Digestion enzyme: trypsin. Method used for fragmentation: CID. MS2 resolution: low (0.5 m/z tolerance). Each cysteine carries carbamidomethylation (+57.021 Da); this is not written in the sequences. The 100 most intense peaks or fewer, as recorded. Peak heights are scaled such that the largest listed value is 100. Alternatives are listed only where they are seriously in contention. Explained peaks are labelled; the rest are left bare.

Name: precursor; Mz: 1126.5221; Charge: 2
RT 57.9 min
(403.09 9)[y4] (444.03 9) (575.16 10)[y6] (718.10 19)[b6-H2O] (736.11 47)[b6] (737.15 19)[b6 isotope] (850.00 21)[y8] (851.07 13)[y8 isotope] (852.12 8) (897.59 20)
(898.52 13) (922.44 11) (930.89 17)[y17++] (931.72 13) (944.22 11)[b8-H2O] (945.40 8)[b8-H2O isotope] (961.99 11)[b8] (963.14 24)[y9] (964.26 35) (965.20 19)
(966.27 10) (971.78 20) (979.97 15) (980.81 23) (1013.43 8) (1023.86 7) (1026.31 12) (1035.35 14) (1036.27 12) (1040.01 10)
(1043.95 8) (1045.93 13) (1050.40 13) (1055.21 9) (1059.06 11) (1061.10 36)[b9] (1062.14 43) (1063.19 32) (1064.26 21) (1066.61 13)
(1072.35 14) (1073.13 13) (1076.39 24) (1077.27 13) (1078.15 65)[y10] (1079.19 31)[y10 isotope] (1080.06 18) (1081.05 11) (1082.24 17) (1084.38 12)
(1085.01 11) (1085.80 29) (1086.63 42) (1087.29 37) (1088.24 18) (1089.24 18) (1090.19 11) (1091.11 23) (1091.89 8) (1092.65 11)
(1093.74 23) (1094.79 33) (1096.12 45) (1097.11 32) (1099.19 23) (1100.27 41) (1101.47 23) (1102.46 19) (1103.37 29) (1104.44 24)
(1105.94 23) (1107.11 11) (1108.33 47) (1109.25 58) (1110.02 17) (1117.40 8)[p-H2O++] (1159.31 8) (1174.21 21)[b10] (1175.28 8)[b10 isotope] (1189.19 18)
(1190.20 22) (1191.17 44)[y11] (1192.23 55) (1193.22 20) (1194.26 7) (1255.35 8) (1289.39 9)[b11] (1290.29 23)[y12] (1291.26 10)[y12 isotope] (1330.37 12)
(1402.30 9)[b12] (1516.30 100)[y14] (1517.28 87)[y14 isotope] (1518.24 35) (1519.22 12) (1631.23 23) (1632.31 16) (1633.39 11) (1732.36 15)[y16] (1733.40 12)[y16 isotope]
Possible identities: {"YEVQTDPEVLDLCDTAAGQK": 0.99}
Mods: only the fixed ones | Elemental formula: C95H150N24O37S | Theoretical neutral mass: 2251.0314 Da | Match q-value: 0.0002 | Residues the ladder does not order: Y1-V3, T5-D6, P7-E8, C13-D14, T15-A16, A17-K20